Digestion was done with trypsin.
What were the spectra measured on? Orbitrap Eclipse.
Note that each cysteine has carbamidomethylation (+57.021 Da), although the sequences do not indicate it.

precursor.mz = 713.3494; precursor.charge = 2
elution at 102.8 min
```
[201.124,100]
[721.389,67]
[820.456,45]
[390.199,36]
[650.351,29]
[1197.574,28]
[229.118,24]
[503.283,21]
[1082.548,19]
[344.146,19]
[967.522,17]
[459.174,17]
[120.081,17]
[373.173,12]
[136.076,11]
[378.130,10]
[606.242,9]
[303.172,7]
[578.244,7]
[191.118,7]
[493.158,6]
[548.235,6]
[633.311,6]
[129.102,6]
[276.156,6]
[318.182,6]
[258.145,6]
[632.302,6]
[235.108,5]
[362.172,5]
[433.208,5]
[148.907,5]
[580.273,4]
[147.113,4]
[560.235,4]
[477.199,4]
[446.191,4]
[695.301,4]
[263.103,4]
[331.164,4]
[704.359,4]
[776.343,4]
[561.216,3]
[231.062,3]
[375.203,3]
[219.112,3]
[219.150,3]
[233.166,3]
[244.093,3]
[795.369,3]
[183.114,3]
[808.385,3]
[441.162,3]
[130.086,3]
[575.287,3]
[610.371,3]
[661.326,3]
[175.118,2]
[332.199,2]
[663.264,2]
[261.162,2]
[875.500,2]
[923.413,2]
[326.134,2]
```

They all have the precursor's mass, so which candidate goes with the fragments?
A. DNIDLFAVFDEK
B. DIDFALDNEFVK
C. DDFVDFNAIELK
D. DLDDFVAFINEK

D, peptide DLDDFVAFINEK.

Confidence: very strong
Annotation: a2 = 201.124, y6 = 721.389, y7 = 820.456, y3 = 390.199, y5 = 650.351, y10 = 1197.574, b2 = 229.118, y4 = 503.283, y9 = 1082.548, b3 = 344.146, y8 = 967.522, b4 = 459.174, imm(F) = 120.081, y3-NH3 = 373.173, DDF internal = 378.130, b5 = 606.242, a5 = 578.244, AF-CO internal = 191.118, y1-H2O = 129.102, y2 = 276.156, FVA internal = 318.182, y2-H2O = 258.145, DF-CO internal = 235.108, DFV internal = 362.172, DFVA internal = 433.208, y1 = 147.113, DDFV internal = 477.199, DF internal = 263.103, y6-NH3 = 704.359, b7 = 776.343, DD internal = 231.062, FIN internal = 375.203, AF internal = 219.112, FI-CO internal = 233.166, NE internal = 244.093, b4-H2O = 441.162, y1-NH3 = 130.086, AFI internal = 332.199, FI internal = 261.162, b8 = 923.413, b3-H2O = 326.134